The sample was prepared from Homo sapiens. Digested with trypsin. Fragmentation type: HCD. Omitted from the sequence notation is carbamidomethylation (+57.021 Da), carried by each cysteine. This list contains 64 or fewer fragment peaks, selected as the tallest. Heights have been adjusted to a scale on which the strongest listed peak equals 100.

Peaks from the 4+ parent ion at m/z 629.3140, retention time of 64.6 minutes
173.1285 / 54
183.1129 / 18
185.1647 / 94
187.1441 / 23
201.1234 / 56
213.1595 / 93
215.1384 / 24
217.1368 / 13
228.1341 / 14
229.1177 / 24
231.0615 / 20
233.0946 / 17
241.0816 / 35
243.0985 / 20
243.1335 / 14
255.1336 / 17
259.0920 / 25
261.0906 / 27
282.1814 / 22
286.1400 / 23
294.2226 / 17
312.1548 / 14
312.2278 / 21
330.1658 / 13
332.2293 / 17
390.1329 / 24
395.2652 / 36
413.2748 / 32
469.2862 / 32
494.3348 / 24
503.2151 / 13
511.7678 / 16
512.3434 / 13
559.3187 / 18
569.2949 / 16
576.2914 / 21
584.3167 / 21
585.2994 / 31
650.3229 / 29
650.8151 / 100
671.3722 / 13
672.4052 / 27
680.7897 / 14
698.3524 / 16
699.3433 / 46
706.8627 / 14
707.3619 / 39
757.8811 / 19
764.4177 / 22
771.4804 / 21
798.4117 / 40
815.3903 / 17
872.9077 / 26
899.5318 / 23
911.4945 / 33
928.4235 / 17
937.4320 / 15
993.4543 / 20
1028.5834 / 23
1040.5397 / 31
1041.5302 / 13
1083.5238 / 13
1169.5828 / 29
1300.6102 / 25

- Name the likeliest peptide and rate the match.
  VLVTVEEDDTIMEELVDN[Deamidated]HGKK
Confidence in the match: confident, 99%

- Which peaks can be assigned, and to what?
  m/z 332.2293: y3
m/z 469.2862: y4
m/z 584.3167: y5
m/z 699.3433: y6
m/z 798.4117: y7
m/z 911.4945: y8
m/z 1040.5397: y9
m/z 1169.5828: y10
m/z 585.2994: y10^2
m/z 1300.6102: y11
m/z 650.8151: y11^2
m/z 707.3619: y12^2
m/z 757.8811: y13^2
m/z 815.3903: y14^2
m/z 872.9077: y15^2
m/z 937.4320: y16^2
m/z 213.1595: b2
m/z 312.2278: b3
m/z 413.2748: b4
m/z 512.3434: b5
m/z 511.7678: y9-18^2
m/z 576.2914: y10-18^2
m/z 698.3524: y12-18^2
m/z 928.4235: y16-18^2
m/z 294.2226: b3-18
m/z 395.2652: b4-18
m/z 494.3348: b5-18
m/z 1083.5238: b10-18
m/z 185.1647: a2
m/z 173.1285: internal VT-28
m/z 183.1129: internal VT-18
m/z 187.1441: internal TI-28
m/z 201.1234: internal VT
m/z 215.1384: internal TI
m/z 229.1177: internal VE
m/z 231.0615: internal DD
m/z 233.0946: internal ME-28
m/z 241.0816: internal EE-18
m/z 243.1335: internal EL
m/z 259.0920: internal EE
m/z 261.0906: internal ME
m/z 312.1548: internal TVE-18
m/z 330.1658: internal TVE
m/z 390.1329: internal MEE
m/z 503.2151: internal IMEE

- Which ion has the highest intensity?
  m/z 650.8151 is labelled y11^2, which refers to the last 11 residues (MEELVDNHGKK), charge 2+.

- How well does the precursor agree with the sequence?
  Error +2.5 ppm vs. calculated m/z 629.3125.

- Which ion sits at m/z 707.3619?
  It is y12^2 at m/z 707.3619: the last 12 residues (IMEELVDNHGKK), charge 2+.